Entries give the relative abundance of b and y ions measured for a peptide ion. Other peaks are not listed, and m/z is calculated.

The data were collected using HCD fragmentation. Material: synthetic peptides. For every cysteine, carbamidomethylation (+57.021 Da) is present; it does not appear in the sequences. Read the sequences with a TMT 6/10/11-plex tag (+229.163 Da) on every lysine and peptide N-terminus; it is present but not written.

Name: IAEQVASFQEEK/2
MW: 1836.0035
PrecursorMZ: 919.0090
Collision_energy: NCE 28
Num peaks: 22
343.254 999 b1
376.276 789 y1
414.291 529 b2
505.318 490 y2
543.334 829 b3
634.361 320 y3
671.393 639 b4
762.419 340 y4
770.461 879 b5
841.498 749 b6
909.488 470 y5
928.530 320 b7
996.520 629 y6
1067.557 799 y7
1075.599 150 b8
1166.625 340 y8
1203.657 150 b9
1294.684 310 y9
1332.700 170 b10
1423.727 200 y10
1461.742 140 b11
1494.764 430 y11

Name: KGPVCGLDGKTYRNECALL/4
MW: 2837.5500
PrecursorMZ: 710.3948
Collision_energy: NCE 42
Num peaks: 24
132.102 320 y1
245.186 230 y2
294.218 380 b1²⁺
322.728 639 b2²⁺
371.255 220 b3²⁺
420.789 460 b4²⁺
500.804 410 b5²⁺
529.315 549 b6²⁺
567.343 210 b10³⁺
585.857 220 b7²⁺
587.428 370 b1
601.025 230 b11³⁺
643.371 999 b8²⁺
644.450 100 b2
671.881 120 b9²⁺
777.419 519 y11²⁺
788.442 90 b15³⁺
840.571 80 b4
841.785 180 b16³⁺
875.440 70 y7
1038.504 50 y8
1126.572 90 y18²⁺
1139.551 80 y9
1285.734 140 b8

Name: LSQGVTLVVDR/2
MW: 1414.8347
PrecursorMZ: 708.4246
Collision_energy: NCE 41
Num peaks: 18
175.119 999 y1
290.146 70 y2
343.254 330 b1
389.214 80 y3
430.286 150 b2
488.283 50 y4
558.345 150 b3
601.367 50 y5
615.366 320 b4
702.414 70 y6
714.435 240 b5
801.483 30 y7
815.482 380 b6
858.504 100 y8
928.567 160 b7
986.563 70 y9
1027.635 70 b8
1073.595 230 y10

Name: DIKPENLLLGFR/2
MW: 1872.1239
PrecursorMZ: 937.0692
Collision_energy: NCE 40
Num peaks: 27
175.119 470 y1
322.187 70 y2
345.197 999 b1
379.209 160 y3
458.281 290 b2
492.293 180 y4
578.342 779 b6²⁺
605.377 130 y5
634.884 629 b7²⁺
691.426 330 b8²⁺
708.432 100 y10²⁺
718.461 120 y6
747.968 70 b9²⁺
764.974 310 y11²⁺
776.479 60 b10²⁺
815.539 380 b3
832.504 400 y7
850.013 20 b11²⁺
961.547 50 y8
1058.599 789 y9
1155.677 170 b6
1268.761 90 b7
1381.846 60 b8
1415.857 110 y10
1494.930 20 b9
1528.941 210 y11
1699.019 120 b11

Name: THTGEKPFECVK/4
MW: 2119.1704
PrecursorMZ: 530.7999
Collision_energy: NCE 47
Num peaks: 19
234.642 210 b2²⁺
285.166 150 b3²⁺
313.677 150 b4²⁺
331.218 320 b1
371.554 100 b6³⁺
376.276 999 y1
378.198 150 b5²⁺
403.905 30 b7³⁺
468.277 300 b2
475.344 330 y2
556.827 230 b6²⁺
569.324 60 b3
626.346 60 b4
635.375 240 y3
683.402 30 y7²⁺
755.389 100 b5
764.417 80 y4
911.486 60 y5
1008.539 40 y6

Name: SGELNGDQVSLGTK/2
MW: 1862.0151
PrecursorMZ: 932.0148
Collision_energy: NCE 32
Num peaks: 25
317.202 220 b1
374.224 100 b2
376.276 679 y1
477.323 220 y2
503.266 569 b3
534.345 709 y3
616.350 290 b4
647.429 300 y4
730.393 320 b5
734.461 729 y5
787.415 100 b6
833.529 200 y6
902.442 999 b7
961.588 579 y7
1030.500 310 b8
1076.615 60 y8
1129.569 310 b9
1133.636 190 y9
1216.601 170 b10
1247.679 180 y10
1329.685 130 b11
1360.763 120 y11
1386.706 60 b12
1487.754 70 b13
1546.827 60 y13

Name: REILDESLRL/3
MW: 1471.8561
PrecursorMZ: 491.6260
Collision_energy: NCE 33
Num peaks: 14
132.102 33 y1
193.639 67 b1²⁺
258.161 166 b2²⁺
314.703 67 b3²⁺
371.245 67 b4²⁺
401.287 33 y3
428.758 999 b5²⁺
488.319 166 y4
493.279 166 b6²⁺
536.795 266 b7²⁺
593.337 100 b8²⁺
617.362 266 y5
732.389 166 y6
845.473 67 y7